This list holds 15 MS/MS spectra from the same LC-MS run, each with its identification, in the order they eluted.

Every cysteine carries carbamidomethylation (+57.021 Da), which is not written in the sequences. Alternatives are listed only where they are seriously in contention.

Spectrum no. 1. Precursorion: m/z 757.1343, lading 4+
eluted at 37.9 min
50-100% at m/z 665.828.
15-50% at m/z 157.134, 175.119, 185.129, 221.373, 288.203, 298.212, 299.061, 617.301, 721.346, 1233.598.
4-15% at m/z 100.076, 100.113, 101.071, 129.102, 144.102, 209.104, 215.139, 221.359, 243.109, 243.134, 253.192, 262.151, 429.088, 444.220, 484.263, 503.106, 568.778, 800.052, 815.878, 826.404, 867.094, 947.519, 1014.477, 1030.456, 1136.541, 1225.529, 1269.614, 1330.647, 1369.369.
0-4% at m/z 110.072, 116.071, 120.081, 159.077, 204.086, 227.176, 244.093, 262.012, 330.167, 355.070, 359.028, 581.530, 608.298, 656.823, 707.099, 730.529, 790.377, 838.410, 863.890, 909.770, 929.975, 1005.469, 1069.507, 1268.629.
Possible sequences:
  ALIESLNQKPQTAGDQPPPTDTTHATHR isolated at M+1 | 90%
PTMs: none | Chemical formula: C128H206N40O45 | Theoretical neutral mass: 3023.5061 Da | Bond coverage: 10 of 27 | Precursor neutral mass: 3024.508 Da (M+1 peak)
Labelled peaks:
ion	m/z
imm. Q	101.07
imm. H	110.07
a2	157.13
y1	175.12
b2	185.13
internal-HA	209.10
internal-IE-CO	215.14
internal-LI	227.18
internal-NQ	243.11
internal-IE	243.13
internal-DQ	244.09
b3	298.21
internal-IES	330.17
y12(3+)	444.22
y4	484.26
y10(2+)	568.78
y11-H2O(2+)	608.30
y11(2+)	617.30
y12-H2O(2+)	656.82
y12(2+)	665.83
y13-NH3(2+)	721.35
y22(3+)	800.05
y15(2+)	815.88
y25(3+)	909.77
y19-H2O(2+)	1005.47
y19(2+)	1014.48
y10	1136.54
y11	1233.60
y12	1330.65

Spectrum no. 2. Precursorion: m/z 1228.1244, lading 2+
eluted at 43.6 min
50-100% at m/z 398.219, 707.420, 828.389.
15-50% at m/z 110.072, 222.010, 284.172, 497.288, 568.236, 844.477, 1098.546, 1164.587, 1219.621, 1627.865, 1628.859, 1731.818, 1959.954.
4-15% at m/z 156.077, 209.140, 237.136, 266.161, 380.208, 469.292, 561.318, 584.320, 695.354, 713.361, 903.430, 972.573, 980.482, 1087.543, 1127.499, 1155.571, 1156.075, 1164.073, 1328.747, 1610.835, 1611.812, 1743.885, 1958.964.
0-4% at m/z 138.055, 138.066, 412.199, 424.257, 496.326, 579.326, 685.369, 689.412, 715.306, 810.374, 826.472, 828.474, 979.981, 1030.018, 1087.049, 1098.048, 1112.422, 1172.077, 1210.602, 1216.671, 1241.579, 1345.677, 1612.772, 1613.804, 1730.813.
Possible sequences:
  LFHVSEDPSDLNEKHPNLVHK | 99%
PTMs: none | Chemical formula: C109H167N31O34 | Theoretical neutral mass: 2454.2292 Da | Error: +2.1 ppm | Bond coverage: 12 of 20 | Precursor neutral mass: 2454.234 Da
Labelled peaks:
ion	m/z
imm. H	110.07
internal-HV-CO	209.14
internal-HV	237.14
y2-H2O	266.16
y2	284.17
b3-H2O	380.21
b3	398.22
internal-PNLV	424.26
a4	469.29
y4	496.33
b4	497.29
internal-PNLVH	561.32
b5	584.32
a6	685.37
b6-H2O	695.35
y6	707.42
b6	713.36
b7-H2O	810.37
b7	828.39
y7	844.48
y8	972.57
y17(2+)	979.98
y17(2+) M+1	980.48
y19(2+)	1098.05
b10	1127.50
precursor-NH3(2+)	1219.62
y11	1328.75
y14-NH3	1610.84
y14	1627.87
y14 M+1	1628.86
b15-H2O	1730.81
b15-NH3	1731.82
y17	1958.96
y17 M+1	1959.95

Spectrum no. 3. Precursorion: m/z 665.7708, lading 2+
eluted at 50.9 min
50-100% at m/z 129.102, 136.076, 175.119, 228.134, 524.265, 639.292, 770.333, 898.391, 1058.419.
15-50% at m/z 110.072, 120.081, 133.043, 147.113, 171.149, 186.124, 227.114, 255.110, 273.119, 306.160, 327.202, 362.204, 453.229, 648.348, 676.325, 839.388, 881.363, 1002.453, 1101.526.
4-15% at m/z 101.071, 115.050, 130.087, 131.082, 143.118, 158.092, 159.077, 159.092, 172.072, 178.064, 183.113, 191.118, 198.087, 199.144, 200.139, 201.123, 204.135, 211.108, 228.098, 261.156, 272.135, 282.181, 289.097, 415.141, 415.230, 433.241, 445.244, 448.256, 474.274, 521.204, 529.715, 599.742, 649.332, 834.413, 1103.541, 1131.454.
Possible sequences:
  GGGTCQMDAFMR | 99%
PTMs: only the fixed ones | Chemical formula: C52H83N17O18S3 | Theoretical neutral mass: 1329.5264 Da | Error: +0.5 ppm | Bond coverage: 10 of 11 | Precursor neutral mass: 1329.527 Da
Labelled peaks:
ion	m/z
imm. Q	101.07
b2	115.05
imm. F	120.08
internal-GT-CO	131.08
imm. C(cam)	133.04
y1-NH3	158.09
internal-GT	159.08
b3	172.07
y1	175.12
b4-H2O	255.11
b4	273.12
internal-CQ	289.10
y2	306.16
b5-H2O	415.14
y3	453.23
y8-NH3(2+)	521.20
y4	524.27
y8(2+)	529.72
y10-H2O(2+)	599.74
y5	639.29
y6	770.33
y7-NH3	881.36
y7	898.39
y8	1058.42

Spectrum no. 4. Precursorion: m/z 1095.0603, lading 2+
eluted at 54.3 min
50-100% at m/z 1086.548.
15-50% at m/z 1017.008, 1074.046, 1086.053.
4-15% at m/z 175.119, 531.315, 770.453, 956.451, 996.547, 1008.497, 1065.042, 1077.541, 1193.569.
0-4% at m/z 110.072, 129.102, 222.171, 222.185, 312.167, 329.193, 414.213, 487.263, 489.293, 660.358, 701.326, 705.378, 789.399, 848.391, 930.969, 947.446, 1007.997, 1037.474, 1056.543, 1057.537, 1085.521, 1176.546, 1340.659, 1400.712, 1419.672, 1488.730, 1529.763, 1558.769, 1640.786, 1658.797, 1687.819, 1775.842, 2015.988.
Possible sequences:
  RAFREEFGAEPELAVSAPGR | 90%
PTMs: none | Chemical formula: C96H149N29O30 | Theoretical neutral mass: 2188.1025 Da | Error: +1.6 ppm | Bond coverage: 9 of 19 | Precursor neutral mass: 2188.106 Da
Labelled peaks:
ion	m/z
y1	175.12
y3-NH3	312.17
y3	329.19
y5	487.26
b4	531.32
b5	660.36
b12-H2O(2+)	701.33
y8	770.45
b6	789.40
b17(2+)	930.97
y10	996.55
b19(2+)	1008.00
y19-NH3(2+)	1008.50
y19(2+)	1017.01
precursor-H2O(2+)	1086.05
precursor-NH3(2+)	1086.55
b10-NH3	1176.55
b10	1193.57
y14	1400.71
b12	1419.67
y15	1529.76
y16-H2O	1640.79
y16	1658.80
y19-NH3	2015.99

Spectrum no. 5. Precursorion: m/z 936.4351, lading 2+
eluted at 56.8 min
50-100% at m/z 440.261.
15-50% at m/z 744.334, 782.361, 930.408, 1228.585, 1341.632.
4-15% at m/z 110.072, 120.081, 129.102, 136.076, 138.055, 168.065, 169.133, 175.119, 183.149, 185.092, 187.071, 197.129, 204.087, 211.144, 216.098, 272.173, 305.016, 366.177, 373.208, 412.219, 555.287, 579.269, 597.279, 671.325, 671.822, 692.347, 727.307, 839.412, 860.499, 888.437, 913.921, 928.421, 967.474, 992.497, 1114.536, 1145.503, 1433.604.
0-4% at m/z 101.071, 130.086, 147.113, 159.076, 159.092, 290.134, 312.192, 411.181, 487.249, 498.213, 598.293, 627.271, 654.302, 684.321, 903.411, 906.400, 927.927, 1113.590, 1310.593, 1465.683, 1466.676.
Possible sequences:
  NGGSNTLNFQFHDPAPR | 90%
PTMs: none | Chemical formula: C81H118N26O26 | Theoretical neutral mass: 1870.8711 Da | Error: -8.2 ppm | Bond coverage: 9 of 16 | Precursor neutral mass: 1870.856 Da
Labelled peaks:
ion	m/z
imm. Q	101.07
imm. H	110.07
imm. F	120.08
y1	175.12
y2	272.17
y4	440.26
y5	555.29
b7-NH3	627.27
y6	692.35
y7	839.41
precursor-NH3(2+)	927.93
y8	967.47
y9	1114.54
y10	1228.59

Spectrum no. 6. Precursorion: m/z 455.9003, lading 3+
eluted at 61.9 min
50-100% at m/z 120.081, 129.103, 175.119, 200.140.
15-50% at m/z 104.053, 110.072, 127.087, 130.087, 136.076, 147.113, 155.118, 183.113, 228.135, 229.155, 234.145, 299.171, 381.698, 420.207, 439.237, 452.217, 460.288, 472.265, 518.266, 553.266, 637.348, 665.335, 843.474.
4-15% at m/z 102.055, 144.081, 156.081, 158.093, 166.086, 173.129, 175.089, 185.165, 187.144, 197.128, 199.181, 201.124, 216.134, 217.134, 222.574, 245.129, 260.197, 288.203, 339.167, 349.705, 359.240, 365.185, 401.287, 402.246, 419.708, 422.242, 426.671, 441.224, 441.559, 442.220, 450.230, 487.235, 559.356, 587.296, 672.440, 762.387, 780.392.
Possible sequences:
  NLAMGVNLTSMSK | 99%
PTMs: none | Chemical formula: C56H100N16O19S2 | Theoretical neutral mass: 1364.6792 Da | Error: -0.1 ppm | Bond coverage: 9 of 12 | Precursor neutral mass: 1364.679 Da
Labelled peaks:
ion	m/z
imm. M	104.05
y1-H2O	129.10
y1-NH3	130.09
y1	147.11
a2	200.14
y2-H2O	216.13
b2	228.14
y2	234.15
b3	299.17
y3	365.19
y7-H2O(2+)	381.70
precursor-NH3(3+)	450.23
y4	452.22
b5	487.24
y5	553.27
y7-H2O	762.39
y7	780.39

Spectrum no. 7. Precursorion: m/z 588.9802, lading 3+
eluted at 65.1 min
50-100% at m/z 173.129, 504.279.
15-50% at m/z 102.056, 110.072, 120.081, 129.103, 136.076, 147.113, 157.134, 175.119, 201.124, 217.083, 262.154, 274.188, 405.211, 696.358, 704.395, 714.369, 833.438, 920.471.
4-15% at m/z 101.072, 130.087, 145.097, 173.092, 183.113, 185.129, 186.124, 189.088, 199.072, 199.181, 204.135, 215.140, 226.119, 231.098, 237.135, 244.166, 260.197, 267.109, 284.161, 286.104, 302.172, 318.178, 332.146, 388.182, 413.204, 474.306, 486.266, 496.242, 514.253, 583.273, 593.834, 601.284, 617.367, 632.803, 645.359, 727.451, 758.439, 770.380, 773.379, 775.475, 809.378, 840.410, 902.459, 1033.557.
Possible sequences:
  TVTETSLLSESLVSNGK | 99%
PTMs: none | Chemical formula: C74H129N19O30 | Theoretical neutral mass: 1763.9153 Da | Error: +2.0 ppm | Bond coverage: 12 of 16 | Precursor neutral mass: 1763.919 Da
Labelled peaks:
ion	m/z
imm. E	102.06
y1-H2O	129.10
y1-NH3	130.09
y1	147.11
a2	173.13
b2-H2O	183.11
y2-H2O	186.12
internal-TS	189.09
internal-SE-H2O	199.07
b2	201.12
y2	204.14
internal-SE	217.08
internal-TE	231.10
b3-H2O	284.16
b3	302.17
y3	318.18
internal-TET	332.15
y4-NH3	388.18
y4	405.21
b4-H2O	413.20
y5-H2O	486.27
y5	504.28
b5-H2O	514.25
b6-H2O	601.28
y6	617.37
y7	704.40
b7-H2O	714.37
y8	833.44
y9-H2O	902.46
y9	920.47
y10	1033.56

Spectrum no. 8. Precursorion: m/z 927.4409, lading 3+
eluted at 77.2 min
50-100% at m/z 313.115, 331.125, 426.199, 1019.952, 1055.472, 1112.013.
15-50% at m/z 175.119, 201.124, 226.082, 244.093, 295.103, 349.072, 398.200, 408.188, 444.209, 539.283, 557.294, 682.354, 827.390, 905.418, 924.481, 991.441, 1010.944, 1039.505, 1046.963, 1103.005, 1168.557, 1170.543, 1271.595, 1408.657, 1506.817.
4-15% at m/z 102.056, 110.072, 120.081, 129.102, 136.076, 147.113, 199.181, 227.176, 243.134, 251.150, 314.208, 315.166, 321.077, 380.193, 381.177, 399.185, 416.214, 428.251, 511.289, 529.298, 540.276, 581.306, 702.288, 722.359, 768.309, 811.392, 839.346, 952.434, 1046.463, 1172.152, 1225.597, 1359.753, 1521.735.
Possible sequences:
  ENSLILAGGDCQLHTMDLETGTFTR isolated at M+1 | 90%
PTMs: only the fixed ones | Chemical formula: C116H187N33O42S2 | Theoretical neutral mass: 2778.2953 Da | Bond coverage: 18 of 24 | Precursor neutral mass: 2779.301 Da (M+1 peak)
Labelled peaks:
ion	m/z
a1	102.06
imm. H	110.07
imm. F	120.08
y1	175.12
internal-LI-CO	199.18
internal-SL	201.12
b2-H2O	226.08
internal-LI	227.18
internal-LE	243.13
b2	244.09
internal-LH	251.15
b3-H2O	313.12
internal-SLI	314.21
internal-NSL	315.17
b3	331.13
a4	416.21
b4-H2O	426.20
internal-NSLI	428.25
b4	444.21
a5	529.30
b5-H2O	539.28
b5	557.29
y5	581.31
y6	682.35
y7	811.39
y15(2+)	905.42
y8	924.48
y17(2+)	991.44
y18-H2O(2+)	1010.94
y18(2+)	1019.95
y9	1039.51
y19-H2O(2+)	1046.46
y19-NH3(2+)	1046.96
y19(2+)	1055.47
y20-H2O(2+)	1103.01
y20(2+)	1112.01
y21(2+)	1168.56
y10	1170.54
y11	1271.60
y12	1408.66
y13	1521.74

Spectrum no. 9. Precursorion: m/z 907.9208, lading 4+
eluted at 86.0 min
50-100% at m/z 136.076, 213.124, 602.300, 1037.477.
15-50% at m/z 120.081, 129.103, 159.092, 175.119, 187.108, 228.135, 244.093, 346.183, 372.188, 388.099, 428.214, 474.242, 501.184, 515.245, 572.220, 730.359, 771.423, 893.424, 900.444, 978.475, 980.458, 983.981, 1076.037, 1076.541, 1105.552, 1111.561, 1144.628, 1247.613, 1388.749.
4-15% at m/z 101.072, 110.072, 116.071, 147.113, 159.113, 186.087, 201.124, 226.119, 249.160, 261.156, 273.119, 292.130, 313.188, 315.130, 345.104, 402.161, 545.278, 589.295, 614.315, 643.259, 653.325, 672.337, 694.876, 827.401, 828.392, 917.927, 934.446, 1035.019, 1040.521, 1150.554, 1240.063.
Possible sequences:
  VSGQPQSVTASSDKAFEDWLNDDLGSYQGAQGNR isolated at M+1 | 90%
PTMs: none | Chemical formula: C153H231N45O58 | Theoretical neutral mass: 3626.6510 Da | Bond coverage: 13 of 33 | Precursor neutral mass: 3627.654 Da (M+1 peak)
Labelled peaks:
ion	m/z
imm. Q	101.07
imm. F	120.08
imm. Y	136.08
imm. W	159.09
a2	159.11
y1	175.12
b2	187.11
b3-H2O	226.12
internal-SGQ	273.12
internal-NDD	345.10
y3	346.18
b4	372.19
y4	474.24
y5	545.28
y6	602.30
y7	730.36
y8	893.42
b18(2+)	917.93
y9	980.46
y10	1037.48
y11	1150.55

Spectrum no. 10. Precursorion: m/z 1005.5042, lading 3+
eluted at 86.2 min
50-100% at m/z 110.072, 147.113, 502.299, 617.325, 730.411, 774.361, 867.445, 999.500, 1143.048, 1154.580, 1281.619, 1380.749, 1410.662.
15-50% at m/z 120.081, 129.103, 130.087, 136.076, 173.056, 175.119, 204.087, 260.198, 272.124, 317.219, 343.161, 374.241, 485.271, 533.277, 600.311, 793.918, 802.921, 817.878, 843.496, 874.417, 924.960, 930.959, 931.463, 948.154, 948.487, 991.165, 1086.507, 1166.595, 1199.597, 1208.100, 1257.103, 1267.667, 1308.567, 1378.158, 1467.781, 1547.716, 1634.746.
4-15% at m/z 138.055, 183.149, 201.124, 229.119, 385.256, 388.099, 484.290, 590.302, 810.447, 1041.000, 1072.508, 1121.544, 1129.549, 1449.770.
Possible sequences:
  (+43.01)-EVATRPLTQDLLSHEDCYILDQGGLK | 99%
PTMs: carbamylation on the N-terminus | Chemical formula: C129H208N36O45S | Theoretical neutral mass: 3013.4815 Da | Error: +3.1 ppm | Bond coverage: 20 of 25 | Precursor neutral mass: 3013.491 Da
Labelled peaks:
ion	m/z
imm. H	110.07
y1-H2O	129.10
y1-NH3	130.09
imm. Y	136.08
y1	147.11
b1	173.06
internal-LS	201.12
internal-DL	229.12
y2	260.20
b2	272.12
y3	317.22
b3	343.16
y4	374.24
y5-NH3	485.27
y5	502.30
b5	600.31
y6	617.33
y7	730.41
y13(2+)	774.36
b14-H2O(2+)	793.92
b14(2+)	802.92
b7	810.45
y14(2+)	817.88
y8	843.50
b15(2+)	867.45
y15(2+)	874.42
b16(2+)	924.96
y16(2+)	930.96
y16(2+) M+1	931.46
y25(3+)	948.15
y25(3+) M+1	948.49
precursor-H2O(3+)	999.50
b18(2+)	1086.51
b19(2+)	1143.05
b10	1154.58
y10	1166.60
b20(2+)	1199.60
y21(2+)	1208.10
b21(2+)	1257.10
b11	1267.67
y11	1281.62
b24(2+)	1378.16
b12	1380.75
y12	1410.66
b13-H2O	1449.77
b13	1467.78
y13	1547.72
y14	1634.75

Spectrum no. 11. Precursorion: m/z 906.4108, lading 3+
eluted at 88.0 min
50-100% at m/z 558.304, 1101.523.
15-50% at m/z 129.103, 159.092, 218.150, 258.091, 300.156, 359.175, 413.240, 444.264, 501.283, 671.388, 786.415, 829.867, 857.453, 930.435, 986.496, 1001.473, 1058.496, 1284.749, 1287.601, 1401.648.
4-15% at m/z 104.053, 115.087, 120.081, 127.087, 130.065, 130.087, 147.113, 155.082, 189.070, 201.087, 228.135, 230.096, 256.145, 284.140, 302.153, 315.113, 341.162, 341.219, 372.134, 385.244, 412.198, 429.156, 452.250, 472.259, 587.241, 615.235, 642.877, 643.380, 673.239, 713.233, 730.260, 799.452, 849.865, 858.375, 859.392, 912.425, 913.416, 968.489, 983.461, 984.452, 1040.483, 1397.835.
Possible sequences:
  MGIGLGSENAAGPCNWDEADIGPWAK isolated at M+1 | 90%
PTMs: only the fixed ones | Chemical formula: C117H174N32O39S2 | Theoretical neutral mass: 2715.2057 Da | Bond coverage: 19 of 25 | Precursor neutral mass: 2716.211 Da (M+1 peak)
Labelled peaks:
ion	m/z
imm. M	104.05
internal-GP-CO	127.09
y1-H2O	129.10
y1-NH3	130.09
y1	147.11
internal-GP	155.08
imm. W	159.09
b2	189.07
internal-EA	201.09
y2	218.15
internal-GIG	228.14
internal-PC-CO	230.10
internal-PC	258.09
b3-H2O	284.14
internal-ADI	300.16
b3	302.15
internal-GPC	315.11
b4-H2O	341.16
internal-GIGL	341.22
b4	359.18
internal-PCN	372.13
internal-GPWA	412.20
internal-GPCN	429.16
a5	444.26
b5	472.26
y4	501.28
y5	558.30
y6	671.39
internal-PCNWD	673.24
y7	786.42
y14(2+)	829.87
y15-NH3(2+)	849.87
y8	857.45
y15(2+)	858.38
b9	859.39
b10-H2O	912.43
b10-NH3	913.42
b10	930.44
y9-H2O	968.49
b11-H2O	983.46
b11-NH3	984.45
y9	986.50
b11	1001.47
b12-H2O	1040.48
b12	1058.50
y10	1101.52
y11	1287.60
y12	1401.65

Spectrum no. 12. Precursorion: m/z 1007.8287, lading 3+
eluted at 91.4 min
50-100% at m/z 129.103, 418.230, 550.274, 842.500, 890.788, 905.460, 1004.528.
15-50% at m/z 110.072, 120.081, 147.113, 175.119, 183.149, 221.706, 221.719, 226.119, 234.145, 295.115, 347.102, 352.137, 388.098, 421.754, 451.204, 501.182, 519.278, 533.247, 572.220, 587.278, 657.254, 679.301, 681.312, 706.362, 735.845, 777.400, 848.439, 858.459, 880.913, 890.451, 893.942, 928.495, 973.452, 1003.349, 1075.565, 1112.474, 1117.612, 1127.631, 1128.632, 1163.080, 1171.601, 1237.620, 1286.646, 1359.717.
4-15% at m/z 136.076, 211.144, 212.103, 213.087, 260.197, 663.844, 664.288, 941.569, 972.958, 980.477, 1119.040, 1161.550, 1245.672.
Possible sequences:
  (+42.01)-NHGVVMPDANKENTLNQLVGAAFGAAGQR | 90%
PTMs: acetylation on the N-terminus | Chemical formula: C128H205N41O42S | Theoretical neutral mass: 3020.4887 Da | Error: -8.1 ppm | Bond coverage: 11 of 28 | Precursor neutral mass: 3020.464 Da
Labelled peaks:
ion	m/z
imm. H	110.07
imm. F	120.08
y1	175.12
y7	706.36
y8	777.40
y9	848.44
y10	905.46
y11	1004.53
y12	1117.61
y23-NH3(2+)	1163.08
y23(2+)	1171.60
y13	1245.67
y25(2+)	1286.65
y14	1359.72

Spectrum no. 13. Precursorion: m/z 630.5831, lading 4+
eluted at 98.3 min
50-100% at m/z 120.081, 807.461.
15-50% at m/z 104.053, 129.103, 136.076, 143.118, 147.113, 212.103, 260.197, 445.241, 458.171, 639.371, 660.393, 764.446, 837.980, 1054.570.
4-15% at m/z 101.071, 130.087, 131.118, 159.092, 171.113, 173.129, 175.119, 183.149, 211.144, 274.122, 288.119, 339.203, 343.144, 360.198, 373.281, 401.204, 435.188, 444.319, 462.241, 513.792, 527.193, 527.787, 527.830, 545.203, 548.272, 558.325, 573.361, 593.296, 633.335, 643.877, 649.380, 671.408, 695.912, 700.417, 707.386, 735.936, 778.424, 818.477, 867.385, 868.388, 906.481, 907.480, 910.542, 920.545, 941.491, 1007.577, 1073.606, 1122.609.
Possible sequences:
  LCNKPIQSLPNMDSIFSEALLK isolated at M+1 | 90%
PTMs: only the fixed ones | Chemical formula: C111H184N28O34S2 | Theoretical neutral mass: 2517.2971 Da | Bond coverage: 14 of 21 | Precursor neutral mass: 2518.303 Da (M+1 peak)
Labelled peaks:
ion	m/z
imm. Q	101.07
imm. M	104.05
imm. F	120.08
y1-H2O	129.10
y1-NH3	130.09
y1	147.11
internal-PI-CO	183.15
internal-PI	211.14
internal-PN	212.10
y2	260.20
b2	274.12
internal-SEA	288.12
internal-PIQ	339.20
internal-PNM	343.14
y3	373.28
internal-SEAL	401.20
internal-FSEA	435.19
y4	444.32
internal-PNMD	458.17
b8-H2O(2+)	462.24
b9(2+)	527.79
internal-PNMDS	545.20
y5	573.36
b11(2+)	633.34
y6	660.39
y7	807.46
y8	920.55
b8	941.49
y9	1007.58
b9	1054.57
y10	1122.61
Probably mixed in: YTSQLPPLTAFILPSGGK (3+), giving y5 445.24, y6 558.33, b5 593.30, y7 671.41, y8 818.48

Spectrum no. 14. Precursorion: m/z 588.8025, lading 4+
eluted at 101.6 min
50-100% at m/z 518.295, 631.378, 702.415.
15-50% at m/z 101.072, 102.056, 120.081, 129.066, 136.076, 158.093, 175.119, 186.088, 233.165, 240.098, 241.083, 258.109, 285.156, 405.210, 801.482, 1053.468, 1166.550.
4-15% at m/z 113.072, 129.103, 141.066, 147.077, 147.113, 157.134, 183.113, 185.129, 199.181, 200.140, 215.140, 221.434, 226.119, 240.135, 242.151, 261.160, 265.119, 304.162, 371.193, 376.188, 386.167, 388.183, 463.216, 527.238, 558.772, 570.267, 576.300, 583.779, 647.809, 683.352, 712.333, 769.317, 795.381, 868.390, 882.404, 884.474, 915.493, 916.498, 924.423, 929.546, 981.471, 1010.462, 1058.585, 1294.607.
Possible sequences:
  NAVLEHMEELQEQVALLTER | 99%
PTMs: none | Chemical formula: C100H166N28O35S | Theoretical neutral mass: 2351.1791 Da | Error: +0.8 ppm | Bond coverage: 15 of 19 | Precursor neutral mass: 2351.181 Da
Labelled peaks:
ion	m/z
imm. Q	101.07
imm. E	102.06
internal-AL-CO	157.13
a2	158.09
y1	175.12
internal-AL	185.13
b2	186.09
internal-LT	215.14
internal-QE-H2O	240.10
internal-LQ	242.15
internal-QE	258.11
b3	285.16
y2	304.16
internal-ELQ	371.19
internal-QEQ	386.17
y3-NH3	388.18
y3	405.21
y4	518.30
b9(2+)	527.24
b10(2+)	583.78
y5	631.38
b11(2+)	647.81
y6	702.42
b12(2+)	712.33
b7	795.38
y7	801.48
b8	924.42
y8	929.55
b9	1053.47
y9	1058.59
b10	1166.55
b11	1294.61

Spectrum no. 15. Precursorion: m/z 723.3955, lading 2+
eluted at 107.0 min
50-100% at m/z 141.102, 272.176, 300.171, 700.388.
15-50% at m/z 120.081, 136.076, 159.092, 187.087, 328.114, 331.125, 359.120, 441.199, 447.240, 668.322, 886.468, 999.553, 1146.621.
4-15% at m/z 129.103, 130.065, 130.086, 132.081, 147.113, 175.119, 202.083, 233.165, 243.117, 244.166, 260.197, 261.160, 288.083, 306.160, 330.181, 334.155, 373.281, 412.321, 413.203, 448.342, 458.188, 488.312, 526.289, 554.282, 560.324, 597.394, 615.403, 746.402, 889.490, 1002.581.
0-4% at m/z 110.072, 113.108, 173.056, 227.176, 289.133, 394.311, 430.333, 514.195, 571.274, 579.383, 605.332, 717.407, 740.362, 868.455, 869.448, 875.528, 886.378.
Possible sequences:
  LWFLWPDDILK | 99%
PTMs: none | Chemical formula: C74H104N14O16 | Theoretical neutral mass: 1444.7755 Da | Error: +0.7 ppm | Bond coverage: 8 of 10 | Precursor neutral mass: 1444.776 Da
Labelled peaks:
ion	m/z
imm. F	120.08
y1-H2O	129.10
y1-NH3	130.09
y1	147.11
imm. W	159.09
internal-IL	227.18
internal-FL-CO	233.17
y2	260.20
internal-FL	261.16
a2	272.18
b2	300.17
internal-WF-CO	306.16
internal-PDD	328.11
internal-WF	334.16
y3	373.28
internal-PDDI	441.20
b3	447.24
y4	488.31
internal-WPDD	514.20
internal-PDDIL	554.28
b4	560.32
y6	700.39
b5	746.40
y7-H2O	868.46
y7-NH3	869.45
y7	886.47
y8	999.55
y9	1146.62

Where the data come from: Sample origin: Homo sapiens. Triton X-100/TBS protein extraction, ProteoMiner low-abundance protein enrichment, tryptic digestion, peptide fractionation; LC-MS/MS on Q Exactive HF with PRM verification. Sample details: material: kidney tissue; method: LC-MS/MS, Q Exactive HF. Proteolytic enzyme: trypsin. Fragmentation technique: HCD.